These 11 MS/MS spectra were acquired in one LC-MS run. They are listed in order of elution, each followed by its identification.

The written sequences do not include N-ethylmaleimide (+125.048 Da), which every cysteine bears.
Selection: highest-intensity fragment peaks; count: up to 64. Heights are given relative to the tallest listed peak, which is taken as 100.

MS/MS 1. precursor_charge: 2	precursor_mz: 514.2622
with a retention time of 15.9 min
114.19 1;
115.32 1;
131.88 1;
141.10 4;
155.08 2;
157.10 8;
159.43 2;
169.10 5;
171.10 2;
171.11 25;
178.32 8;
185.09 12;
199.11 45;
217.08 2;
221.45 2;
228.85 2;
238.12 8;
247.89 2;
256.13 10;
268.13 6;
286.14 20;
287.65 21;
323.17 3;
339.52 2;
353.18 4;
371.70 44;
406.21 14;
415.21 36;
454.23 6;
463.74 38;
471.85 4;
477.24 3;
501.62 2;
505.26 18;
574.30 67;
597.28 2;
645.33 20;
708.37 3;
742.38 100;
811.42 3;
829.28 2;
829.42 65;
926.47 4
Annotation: 477.24 y5+, 574.30 y6+ +P, 287.65 y6++, 645.33 y7+ +A, 323.17 y7++, 742.38 y8+ +P, 371.70 y8++, 829.42 y9+ +S, 415.21 y9++, 926.47 y10+ +P, 463.74 y10++, 199.11 b2+ +TP, 286.14 b3+ +S, 454.23 b5+ +PA, 406.21 y9-H2O++, 268.13 b3-H2O+, 171.11 a2+, 505.26 precursor-H2O++, 141.10 internal PA-CO, 157.10 internal PS-CO, 169.10 internal PA, 185.09 internal PS, 238.12 internal SPA-H2O, 256.13 internal SPA, 353.18 internal PSPA
Assignment: TPSPAPSAGSR
Confidence: almost certain
Calculated mass: 1026.5094 Da
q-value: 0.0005
Order not shown by the fragments: S7-R11

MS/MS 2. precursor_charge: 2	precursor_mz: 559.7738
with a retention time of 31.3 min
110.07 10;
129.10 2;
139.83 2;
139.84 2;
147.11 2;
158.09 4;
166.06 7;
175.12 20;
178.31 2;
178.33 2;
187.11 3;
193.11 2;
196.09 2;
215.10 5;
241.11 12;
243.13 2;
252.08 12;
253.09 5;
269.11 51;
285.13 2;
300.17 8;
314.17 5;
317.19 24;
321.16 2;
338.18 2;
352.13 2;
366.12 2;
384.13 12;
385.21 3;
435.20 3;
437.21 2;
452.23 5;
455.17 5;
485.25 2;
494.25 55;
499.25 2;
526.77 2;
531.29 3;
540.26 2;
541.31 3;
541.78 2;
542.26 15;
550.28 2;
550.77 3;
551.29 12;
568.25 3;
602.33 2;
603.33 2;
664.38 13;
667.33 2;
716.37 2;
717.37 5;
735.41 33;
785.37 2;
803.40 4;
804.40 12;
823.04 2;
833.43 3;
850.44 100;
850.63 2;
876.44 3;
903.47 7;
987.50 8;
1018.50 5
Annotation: 175.12 y1+ +R, 338.18 y2+ +Y, 452.23 y3+ +N, 551.29 y4+ +V, 664.38 y5+ +L, 735.41 y6+ +A, 850.44 y7+ +D, 987.50 y8+ +H, 494.25 y8++, 269.11 b2+ +MH, 384.13 b3+ +D, 455.17 b4+ +A, 568.25 b5+ +L, 667.33 b6+ +V, 158.09 y1-NH3+, 321.16 y2-NH3+, 435.20 y3-NH3+, 485.25 y8-H2O++, 366.12 b3-H2O+, 241.11 a2+, 550.77 precursor-H2O++, 253.09 internal HD, 437.21 internal HDAL, 110.07 immonium H
Assignment: MHDALVNYR
Confidence: almost certain
Calculated mass: 1117.5339 Da
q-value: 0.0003
Order not shown by the fragments: none

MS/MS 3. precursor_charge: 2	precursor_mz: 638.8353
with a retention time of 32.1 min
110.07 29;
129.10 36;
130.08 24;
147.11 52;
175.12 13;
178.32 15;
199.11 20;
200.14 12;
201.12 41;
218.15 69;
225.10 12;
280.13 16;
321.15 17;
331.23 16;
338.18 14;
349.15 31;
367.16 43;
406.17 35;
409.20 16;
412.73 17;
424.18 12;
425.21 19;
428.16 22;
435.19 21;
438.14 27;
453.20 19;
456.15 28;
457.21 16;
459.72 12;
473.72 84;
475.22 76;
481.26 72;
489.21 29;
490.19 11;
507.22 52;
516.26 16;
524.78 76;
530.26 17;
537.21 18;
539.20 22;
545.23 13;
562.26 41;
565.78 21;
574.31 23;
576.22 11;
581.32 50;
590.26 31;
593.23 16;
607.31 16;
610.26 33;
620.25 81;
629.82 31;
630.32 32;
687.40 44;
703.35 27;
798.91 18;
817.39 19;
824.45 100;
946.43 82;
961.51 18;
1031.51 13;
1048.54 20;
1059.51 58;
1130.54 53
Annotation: 147.11 y1+ +K, 218.15 y2+ +A, 331.23 y3+ +I, 574.31 y5+ +NE, 687.40 y6+ +L, 824.45 y7+ +H, 412.73 y7++, 961.51 y8+ +H, 481.26 y8++, 1048.54 y9+ +S, 524.78 y9++, 581.32 y10++ +L, 453.20 b4+, 590.26 b5+ +H, 703.35 b6+ +L, 817.39 b7+ +N, 409.20 b7++, 946.43 b8+ +E, 473.72 b8++, 1059.51 b9+ +I, 530.26 b9++, 1130.54 b10+ +A, 565.78 b10++, 129.10 y1-H2O+, 130.08 y1-NH3+, 200.14 y2-H2O+, 1031.51 y9-NH3+, 516.26 y9-NH3++, 435.19 b4-H2O+, 201.12 a2+, 425.21 a4+, 629.82 precursor-H2O++, 630.32 precursor-NH3++, 225.10 internal SH, 338.18 internal LSH, 110.07 immonium H
Assignment: DLSHHLNEIAK
Confidence: almost certain
Calculated mass: 1275.6571 Da
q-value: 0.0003
Organism: Rhodotorula toruloides
Order not shown by the fragments: none

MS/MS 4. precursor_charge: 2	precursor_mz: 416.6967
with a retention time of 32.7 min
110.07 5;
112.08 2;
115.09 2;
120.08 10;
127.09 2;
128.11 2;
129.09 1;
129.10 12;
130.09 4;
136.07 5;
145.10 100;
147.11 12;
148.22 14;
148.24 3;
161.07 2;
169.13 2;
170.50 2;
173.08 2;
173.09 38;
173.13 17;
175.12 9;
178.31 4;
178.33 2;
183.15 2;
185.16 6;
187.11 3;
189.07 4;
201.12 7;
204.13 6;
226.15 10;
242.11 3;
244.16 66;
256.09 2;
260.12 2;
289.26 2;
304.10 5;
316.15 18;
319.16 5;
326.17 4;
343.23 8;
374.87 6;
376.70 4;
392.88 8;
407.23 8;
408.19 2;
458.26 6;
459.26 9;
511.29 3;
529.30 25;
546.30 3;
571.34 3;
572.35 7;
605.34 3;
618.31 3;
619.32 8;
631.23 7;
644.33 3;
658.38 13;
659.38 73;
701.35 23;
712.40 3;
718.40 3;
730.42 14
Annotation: 147.11 y1+ +K, 204.13 y2+ +G, 319.16 y3+ +D, 529.30 y5+ +PL, 644.33 y6+ +D, 701.35 y7+ +G, 189.07 b2+ +MG, 304.10 b3+ +D, 129.10 y1-H2O+, 130.09 y1-NH3+, 187.11 y2-NH3+, 511.29 y5-H2O+, 161.07 a2+, 408.19 precursor-NH3++
Assignment: MGDPLDGK
Confidence: almost certain
Calculated mass: 831.3797 Da
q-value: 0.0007
Order not shown by the fragments: P4-L5
Likely interfering peptide: TASLDVPK (2+), giving 173.09 b2+, 244.16 y2+, 260.12 b3+, 343.23 y3+, 458.26 y4+, 571.34 y5+, 658.38 y6+

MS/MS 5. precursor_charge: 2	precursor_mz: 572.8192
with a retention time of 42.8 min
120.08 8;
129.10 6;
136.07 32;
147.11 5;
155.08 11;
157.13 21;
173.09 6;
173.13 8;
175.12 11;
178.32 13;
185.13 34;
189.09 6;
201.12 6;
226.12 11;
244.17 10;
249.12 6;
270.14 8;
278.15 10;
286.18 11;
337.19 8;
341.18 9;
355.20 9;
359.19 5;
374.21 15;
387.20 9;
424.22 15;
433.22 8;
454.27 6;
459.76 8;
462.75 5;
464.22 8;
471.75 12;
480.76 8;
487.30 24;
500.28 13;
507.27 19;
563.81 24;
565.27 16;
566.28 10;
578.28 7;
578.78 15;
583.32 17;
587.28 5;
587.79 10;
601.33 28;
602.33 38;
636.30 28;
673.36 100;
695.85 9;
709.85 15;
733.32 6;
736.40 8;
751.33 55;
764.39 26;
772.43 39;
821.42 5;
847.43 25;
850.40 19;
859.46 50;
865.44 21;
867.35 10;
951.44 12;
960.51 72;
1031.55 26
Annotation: 175.12 y1+ +R, 374.21 y3+ +AQ, 487.30 y4+ +I, 602.33 y5+ +D, 673.36 y6+ +A, 337.19 y6++, 772.43 y7+ +V, 859.46 y8+ +S, 960.51 y9+ +T, 480.76 y9++, 1031.55 y10+ +A, 185.13 b2+ +IA, 286.18 b3+ +T, 471.75 y9-H2O++, 507.27 y10-H2O++, 355.20 b4-H2O+, 454.27 b5-H2O+, 157.13 a2+, 563.81 precursor-H2O++, 155.08 internal AT-H2O, 173.09 internal AT, 189.09 internal TS, 359.19 internal ATSV
Assignment: IATSVADIAQR
Confidence: highly likely
Competing matches: LATSVADIAQR - less likely
Calculated mass: 1143.6248 Da
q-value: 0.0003
Order not shown by the fragments: A9-Q10

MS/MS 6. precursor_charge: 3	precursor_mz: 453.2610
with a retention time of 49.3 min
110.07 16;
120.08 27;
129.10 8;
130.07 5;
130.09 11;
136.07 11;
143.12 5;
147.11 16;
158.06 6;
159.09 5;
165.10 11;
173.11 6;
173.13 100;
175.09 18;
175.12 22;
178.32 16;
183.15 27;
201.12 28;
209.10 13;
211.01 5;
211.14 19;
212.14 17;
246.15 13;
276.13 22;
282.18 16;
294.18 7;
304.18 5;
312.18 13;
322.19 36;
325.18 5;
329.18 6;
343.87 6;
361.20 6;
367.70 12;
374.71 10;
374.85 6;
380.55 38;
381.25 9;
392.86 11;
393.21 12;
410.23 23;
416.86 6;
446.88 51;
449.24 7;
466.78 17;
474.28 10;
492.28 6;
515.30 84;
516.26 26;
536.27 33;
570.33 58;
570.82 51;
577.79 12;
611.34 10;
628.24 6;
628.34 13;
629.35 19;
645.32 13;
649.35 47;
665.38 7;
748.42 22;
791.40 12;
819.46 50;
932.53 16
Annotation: 175.12 y1+ +R, 312.18 y2+ +H, 449.24 y3+ +H, 536.27 y4+ +S, 649.35 y5+ +L, 325.18 y5++, 748.42 y6+ +V, 374.71 y6++, 819.46 y7+ +A, 410.23 y7++, 932.53 y8+ +L, 466.78 y8++, 515.30 y9++ +P, 201.12 b2+ +SL, 329.18 b3+ +Q, 570.33 y10-H2O++, 570.82 y10-NH3++, 173.13 a2+, 183.15 internal PL-CO, 211.14 internal PL, 282.18 internal PLA, 381.25 internal PLAV, 110.07 immonium H
Assignment: SLQPLAVLSHHR
Confidence: almost certain
Calculated mass: 1356.7626 Da
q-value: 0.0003
Order not shown by the fragments: S1-L2

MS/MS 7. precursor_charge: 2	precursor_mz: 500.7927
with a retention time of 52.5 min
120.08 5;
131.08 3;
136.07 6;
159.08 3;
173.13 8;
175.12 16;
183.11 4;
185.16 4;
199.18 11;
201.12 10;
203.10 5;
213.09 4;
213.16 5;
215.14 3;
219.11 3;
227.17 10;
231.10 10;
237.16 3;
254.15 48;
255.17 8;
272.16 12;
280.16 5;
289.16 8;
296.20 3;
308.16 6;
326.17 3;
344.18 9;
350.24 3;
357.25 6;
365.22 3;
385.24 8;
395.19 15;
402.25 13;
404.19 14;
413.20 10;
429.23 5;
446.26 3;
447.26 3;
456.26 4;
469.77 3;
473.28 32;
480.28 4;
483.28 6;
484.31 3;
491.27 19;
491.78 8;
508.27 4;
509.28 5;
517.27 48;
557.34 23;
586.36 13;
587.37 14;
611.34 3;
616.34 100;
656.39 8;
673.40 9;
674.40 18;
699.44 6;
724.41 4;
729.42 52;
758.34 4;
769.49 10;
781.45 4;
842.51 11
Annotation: 175.12 y1+ +R, 404.19 y3+ +ND, 517.27 y4+ +L, 616.34 y5+ +V, 729.42 y6+ +I, 365.22 y6++, 842.51 y7+ +L, 159.08 b2+ +GT, 272.16 b3+ +L, 385.24 b4+ +I, 484.31 b5+ +V, 254.15 b3-H2O+, 131.08 a2+, 357.25 a4+, 185.16 internal IV-CO, 199.18 internal LI-CO, 213.16 internal IV, 215.14 internal TL, 227.17 internal LI
Assignment: GTLIVLNDR
Confidence: almost certain
Calculated mass: 999.5713 Da
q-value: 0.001
Order not shown by the fragments: G1-T2, N7-D8

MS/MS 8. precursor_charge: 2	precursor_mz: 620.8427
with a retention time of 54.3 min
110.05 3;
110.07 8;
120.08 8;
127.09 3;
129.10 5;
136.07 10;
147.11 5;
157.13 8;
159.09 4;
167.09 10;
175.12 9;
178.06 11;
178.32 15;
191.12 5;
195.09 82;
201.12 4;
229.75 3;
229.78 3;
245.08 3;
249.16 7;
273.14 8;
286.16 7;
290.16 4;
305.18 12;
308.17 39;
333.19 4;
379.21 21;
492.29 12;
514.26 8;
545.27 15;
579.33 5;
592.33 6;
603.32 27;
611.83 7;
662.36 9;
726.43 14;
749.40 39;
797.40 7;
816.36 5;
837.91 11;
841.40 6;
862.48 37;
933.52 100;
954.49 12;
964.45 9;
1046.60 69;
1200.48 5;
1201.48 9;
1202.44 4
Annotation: 175.12 y1+ +R, 662.36 y5+, 749.40 y6+ +S, 862.48 y7+ +L, 933.52 y8+ +A, 1046.60 y9+ +I, 592.33 y10++ +H, 195.09 b2+ +GH, 308.17 b3+ +I, 379.21 b4+ +A, 492.29 b5+ +L, 579.33 b6+ +S, 290.16 b3-H2O+, 167.09 a2+, 611.83 precursor-H2O++, 110.07 immonium H, 159.09 immonium W
Assignment: GHIALSSTWLR
Confidence: almost certain
Calculated mass: 1239.6724 Da
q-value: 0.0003
Order not shown by the fragments: S7-L10

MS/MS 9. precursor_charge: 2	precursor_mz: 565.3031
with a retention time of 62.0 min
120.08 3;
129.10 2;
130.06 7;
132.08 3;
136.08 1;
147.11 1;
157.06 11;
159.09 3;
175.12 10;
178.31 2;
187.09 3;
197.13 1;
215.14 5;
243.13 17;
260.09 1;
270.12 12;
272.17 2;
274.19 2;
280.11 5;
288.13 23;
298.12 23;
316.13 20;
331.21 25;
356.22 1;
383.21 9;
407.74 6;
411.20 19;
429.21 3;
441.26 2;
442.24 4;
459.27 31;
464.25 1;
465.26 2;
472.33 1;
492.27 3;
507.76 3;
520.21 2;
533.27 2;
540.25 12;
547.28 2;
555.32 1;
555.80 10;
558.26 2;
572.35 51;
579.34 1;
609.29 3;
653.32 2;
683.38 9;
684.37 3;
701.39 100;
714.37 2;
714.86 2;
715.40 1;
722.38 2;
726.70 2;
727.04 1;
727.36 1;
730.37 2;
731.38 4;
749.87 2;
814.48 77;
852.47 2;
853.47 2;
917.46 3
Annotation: 175.12 y1+ +R, 274.19 y2+ +V, 331.21 y3+ +G, 459.27 y4+ +Q, 572.35 y5+ +L, 701.39 y6+ +E, 814.48 y7+ +I, 407.74 y7++, 316.13 b2+ +EW, 429.21 b3+ +I, 558.26 b4+ +E, 441.26 y4-H2O+, 442.24 y4-NH3+, 555.32 y5-NH3+, 683.38 y6-H2O+, 684.37 y6-NH3+, 492.27 y8-NH3++, 298.12 b2-H2O+, 411.20 b3-H2O+, 540.25 b4-H2O+, 653.32 b5-H2O+, 288.13 a2+, 215.14 internal IE-CO, 243.13 internal IE, 356.22 internal IEL, 159.09 immonium W
Assignment: EWIELQGVR
Confidence: almost certain
Calculated mass: 1128.5928 Da
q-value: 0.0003
Order not shown by the fragments: E1-W2

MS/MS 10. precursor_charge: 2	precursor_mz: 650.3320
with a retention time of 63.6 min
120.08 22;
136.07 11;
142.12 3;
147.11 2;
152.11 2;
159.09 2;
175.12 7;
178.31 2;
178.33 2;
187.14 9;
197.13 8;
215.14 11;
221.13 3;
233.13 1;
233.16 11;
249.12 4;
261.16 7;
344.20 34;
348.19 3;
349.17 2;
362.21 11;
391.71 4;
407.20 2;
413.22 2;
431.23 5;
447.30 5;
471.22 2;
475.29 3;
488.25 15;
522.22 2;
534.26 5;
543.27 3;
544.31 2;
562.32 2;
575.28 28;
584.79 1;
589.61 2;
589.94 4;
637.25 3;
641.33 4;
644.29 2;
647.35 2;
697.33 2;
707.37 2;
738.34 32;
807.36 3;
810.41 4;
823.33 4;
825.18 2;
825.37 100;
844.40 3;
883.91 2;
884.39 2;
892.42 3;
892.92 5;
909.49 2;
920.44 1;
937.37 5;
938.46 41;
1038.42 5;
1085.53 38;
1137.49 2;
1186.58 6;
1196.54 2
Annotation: 175.12 y1+ +R, 488.25 y4+ +PTD, 575.28 y5+ +S, 738.34 y6+ +Y, 825.37 y7+ +S, 938.46 y8+ +L, 1085.53 y9+ +F, 543.27 y9++, 1186.58 y10+ +T, 215.14 b2+ +LT, 362.21 b3+ +F, 475.29 b4+ +L, 562.32 b5+ +S, 471.22 y4-NH3+, 807.36 y7-H2O+, 920.44 y8-H2O+, 534.26 y9-H2O++, 584.79 y10-H2O++, 197.13 b2-H2O+, 344.20 b3-H2O+, 544.31 b5-H2O+, 707.37 b6-H2O+, 187.14 a2+, 447.30 a4+, 641.33 precursor-H2O++, 221.13 internal TF-CO, 233.16 internal FL-CO, 249.12 internal TF, 261.16 internal FL, 348.19 internal FLS, 120.08 immonium F, 136.07 immonium Y
Assignment: LTFLSYSPTDR
Confidence: almost certain
Calculated mass: 1298.6507 Da
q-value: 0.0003
Order not shown by the fragments: P8-D10

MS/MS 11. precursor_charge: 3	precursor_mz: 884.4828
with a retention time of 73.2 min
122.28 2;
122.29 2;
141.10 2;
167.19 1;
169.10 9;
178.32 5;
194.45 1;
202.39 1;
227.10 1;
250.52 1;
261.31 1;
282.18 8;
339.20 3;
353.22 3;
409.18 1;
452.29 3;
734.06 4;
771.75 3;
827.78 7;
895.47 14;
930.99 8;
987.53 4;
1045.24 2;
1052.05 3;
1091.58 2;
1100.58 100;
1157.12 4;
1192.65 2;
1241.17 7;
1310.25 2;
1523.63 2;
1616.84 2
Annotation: 895.47 y18++, 930.99 y19++ +A, 987.53 y20++ +L, 1052.05 y21++ +E, 1100.58 y22++ +P, 1157.12 y23++ +I, 1192.65 y24++ +A, 1241.17 y25++ +P, 827.78 y25+++, 339.20 b4+, 452.29 b5+ +I, 1091.58 y22-H2O++, 141.10 internal PA-CO, 169.10 internal PA, 227.10 internal PE, 282.18 internal PAI
Assignment: AVPAIPELAPLSASSASSSSLSRPTVR
Confidence: highly likely
Calculated mass: 2650.4290 Da
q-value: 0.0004
Order not shown by the fragments: A1-V2, P10-R27

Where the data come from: The study's record names Yarrowia lipolytica and Rhodotorula toruloides. Recorded for this sample: strain: IFO0880; material: cells; method: label-free data-dependent acquisition, Orbitrap Fusion Lumos. The protein sample was treated with trypsin for digestion. Fragmentation was carried out by HCD.